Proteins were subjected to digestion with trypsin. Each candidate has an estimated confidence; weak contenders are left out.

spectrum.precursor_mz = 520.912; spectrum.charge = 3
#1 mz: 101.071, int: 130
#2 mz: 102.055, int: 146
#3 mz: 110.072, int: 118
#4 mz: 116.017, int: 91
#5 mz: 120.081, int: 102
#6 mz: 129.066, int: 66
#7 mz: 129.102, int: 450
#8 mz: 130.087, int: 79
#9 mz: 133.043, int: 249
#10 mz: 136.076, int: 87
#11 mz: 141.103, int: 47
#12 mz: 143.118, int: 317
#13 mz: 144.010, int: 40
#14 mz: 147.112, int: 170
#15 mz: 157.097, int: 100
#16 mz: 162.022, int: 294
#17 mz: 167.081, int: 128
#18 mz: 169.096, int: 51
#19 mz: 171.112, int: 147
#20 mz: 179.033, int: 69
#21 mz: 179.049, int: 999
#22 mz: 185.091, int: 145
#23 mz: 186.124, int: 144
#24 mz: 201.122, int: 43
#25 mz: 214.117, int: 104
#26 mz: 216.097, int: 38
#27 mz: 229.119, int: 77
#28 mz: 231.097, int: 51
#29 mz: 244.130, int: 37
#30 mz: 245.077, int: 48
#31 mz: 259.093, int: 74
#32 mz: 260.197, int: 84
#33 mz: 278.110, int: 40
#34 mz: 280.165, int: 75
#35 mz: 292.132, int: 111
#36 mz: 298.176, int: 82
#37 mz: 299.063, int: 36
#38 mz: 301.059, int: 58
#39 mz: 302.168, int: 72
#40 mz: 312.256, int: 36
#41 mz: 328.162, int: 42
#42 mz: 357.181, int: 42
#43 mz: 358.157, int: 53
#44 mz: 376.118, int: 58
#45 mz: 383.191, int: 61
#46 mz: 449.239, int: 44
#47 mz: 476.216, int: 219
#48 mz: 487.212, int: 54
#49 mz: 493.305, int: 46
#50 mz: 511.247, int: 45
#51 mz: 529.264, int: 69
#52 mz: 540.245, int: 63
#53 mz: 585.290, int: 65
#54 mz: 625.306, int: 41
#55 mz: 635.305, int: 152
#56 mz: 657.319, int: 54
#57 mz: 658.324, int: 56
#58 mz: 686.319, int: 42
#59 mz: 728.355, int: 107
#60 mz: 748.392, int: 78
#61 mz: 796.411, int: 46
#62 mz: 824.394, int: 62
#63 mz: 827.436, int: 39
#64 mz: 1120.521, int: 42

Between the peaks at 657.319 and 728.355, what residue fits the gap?
The gap amounts to 71.036; the matching residue is alanine (A) at residue mass 71.037.

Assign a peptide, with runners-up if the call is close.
{"AVTEGAQAVEEPSIC[+57.0215]": "secure"}

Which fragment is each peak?
101.071: Imm-Q | 102.055: Imm-E | 133.043: Imm-C(cam) | 143.118: a2 | 171.112: b2 | 179.049: y1 | 280.165: PSI-18 internal | 292.132: y2 | 298.176: PSI internal | 328.162: GAQA internal | 358.157: VEE internal | 383.191: b4-18 | 476.216: y4 | 511.247: b6-18 | 529.264: b6 | 657.319: b7 | 728.355: b8